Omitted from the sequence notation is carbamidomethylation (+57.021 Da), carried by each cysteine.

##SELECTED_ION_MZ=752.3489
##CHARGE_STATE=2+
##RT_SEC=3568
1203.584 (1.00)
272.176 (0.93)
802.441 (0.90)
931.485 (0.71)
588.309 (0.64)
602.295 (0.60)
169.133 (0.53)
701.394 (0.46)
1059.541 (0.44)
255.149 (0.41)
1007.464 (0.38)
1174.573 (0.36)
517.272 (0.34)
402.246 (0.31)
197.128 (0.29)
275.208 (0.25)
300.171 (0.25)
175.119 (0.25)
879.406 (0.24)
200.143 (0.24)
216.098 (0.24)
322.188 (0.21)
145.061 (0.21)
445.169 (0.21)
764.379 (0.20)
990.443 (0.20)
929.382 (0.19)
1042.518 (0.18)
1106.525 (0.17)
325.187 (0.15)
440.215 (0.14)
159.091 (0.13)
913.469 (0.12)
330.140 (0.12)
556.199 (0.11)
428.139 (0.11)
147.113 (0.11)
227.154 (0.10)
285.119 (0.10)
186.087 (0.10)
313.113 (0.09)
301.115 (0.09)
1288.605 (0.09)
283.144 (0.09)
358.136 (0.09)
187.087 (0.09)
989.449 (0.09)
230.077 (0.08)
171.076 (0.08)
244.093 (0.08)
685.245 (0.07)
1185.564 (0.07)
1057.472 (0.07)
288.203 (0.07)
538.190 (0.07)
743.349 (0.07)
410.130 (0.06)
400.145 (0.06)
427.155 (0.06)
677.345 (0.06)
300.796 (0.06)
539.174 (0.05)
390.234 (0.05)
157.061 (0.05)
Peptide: SGANDQETLADNIR - 90%
Modifications: none; Mass error: -8.6 ppm; Intensity explained: 46%; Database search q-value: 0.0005; Organism: Rattus norvegicus
Fragment matches:
- y1, 175.12
- y2, 288.20
- y3, 402.25
- y4, 517.27
- y5, 588.31
- y6, 701.39
- y7, 802.44
- y8, 931.49
- y9, 1059.54
- y10, 1174.57
- y11, 1288.61
- b2, 145.06
- b3, 216.10
- b4, 330.14
- b5, 445.17
- y8-H2O, 913.47
- y9-NH3, 1042.52
- b4-NH3, 313.11
- b5-H2O, 427.16
- b5-NH3, 428.14
- b6-NH3, 556.20
- b7-NH3, 685.25
- prec-H2O 2+, 743.35
- int(AN), 186.09
- int(ND), 230.08
- int(DQ), 244.09
- int(AND), 301.12
- int(NDQ), 358.14

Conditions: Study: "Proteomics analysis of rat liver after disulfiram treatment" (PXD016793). The sample is from Rattus norvegicus. Experimental condition: strain: Sprague-Dawley; material: liver; treatment: disulfiram; dose: 100 mg/kg body weight; medium: standard diet; time: 12 weeks. Peptides were produced with trypsin as the protease. How were the spectra acquired? On Q Exactive, using HCD.